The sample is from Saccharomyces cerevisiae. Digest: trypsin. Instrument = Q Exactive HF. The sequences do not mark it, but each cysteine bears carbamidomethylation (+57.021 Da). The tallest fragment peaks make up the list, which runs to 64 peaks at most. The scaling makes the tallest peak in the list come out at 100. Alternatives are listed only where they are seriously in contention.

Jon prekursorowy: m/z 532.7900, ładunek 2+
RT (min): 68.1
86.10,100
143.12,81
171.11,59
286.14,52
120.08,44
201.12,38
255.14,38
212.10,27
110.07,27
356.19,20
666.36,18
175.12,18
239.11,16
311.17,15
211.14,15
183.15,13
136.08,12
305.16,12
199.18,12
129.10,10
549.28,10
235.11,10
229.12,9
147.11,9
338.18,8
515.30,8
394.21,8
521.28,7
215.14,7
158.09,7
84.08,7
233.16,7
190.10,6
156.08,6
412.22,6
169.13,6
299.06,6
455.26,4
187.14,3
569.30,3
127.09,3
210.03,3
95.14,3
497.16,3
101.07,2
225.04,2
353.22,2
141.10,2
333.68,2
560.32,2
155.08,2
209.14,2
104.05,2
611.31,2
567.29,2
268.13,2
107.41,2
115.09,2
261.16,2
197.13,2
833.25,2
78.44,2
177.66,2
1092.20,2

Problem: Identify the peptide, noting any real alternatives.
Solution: GLDIPNVTHV 99%

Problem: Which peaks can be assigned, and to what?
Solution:
- 86.10: immonium L/I
- 110.07: immonium H
- 143.12: a2
- 171.11: b2
- 183.15: int(IP-CO)
- 201.12: int(VT)
- 211.14: int(IP)
- 212.10: int(PN)
- 229.12: int(LD)
- 239.11: int(TH)
- 255.14: y2
- 268.13: b3-H2O
- 286.14: b3
- 311.17: int(PNV)
- 333.68: y6^2
- 338.18: y3-H2O
- 356.19: y3
- 412.22: int(PNVT)
- 455.26: y4
- 549.28: int(PNVTH)
- 569.30: y5
- 666.36: y6

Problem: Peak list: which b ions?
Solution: b2 and b3.

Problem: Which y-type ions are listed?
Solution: y2, y3, y4, y5 and y6.